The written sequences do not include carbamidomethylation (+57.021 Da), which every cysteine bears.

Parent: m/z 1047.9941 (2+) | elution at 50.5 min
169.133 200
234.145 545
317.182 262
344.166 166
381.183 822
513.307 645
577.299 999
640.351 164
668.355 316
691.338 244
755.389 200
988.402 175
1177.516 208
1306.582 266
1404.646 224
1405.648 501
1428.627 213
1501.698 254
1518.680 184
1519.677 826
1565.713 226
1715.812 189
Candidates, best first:
#1 LNFGVHSEEYEVNPVM[+15.9949]SK - strong
Mods: oxidation on M16
Theoretical neutral mass: 2093.9728 Da
Precursor error: +0.4 ppm
Explained intensity: 59%
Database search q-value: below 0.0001
Measured neutral mass: 2093.974 Da
Residues whose order the peaks leave open: L1-H6, E8-V12, P14-V15, S17-K18
Annotation: 234.145 y2; 317.182 y3-CH4SO; 344.166 PVM[+15.9949] internal; 381.183 y3; 513.307 y5-CH4SO; 577.299 y5; 668.355 b6; 691.338 y6; 755.389 b7; 1404.646 b12; 1518.680 b13

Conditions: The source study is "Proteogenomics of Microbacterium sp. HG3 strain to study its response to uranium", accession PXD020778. The origin of the sample is Microbacterium sp. Experimental condition: strain: HG3. Cleaved with trypsin. The mass spectrometer was Q Exactive HF.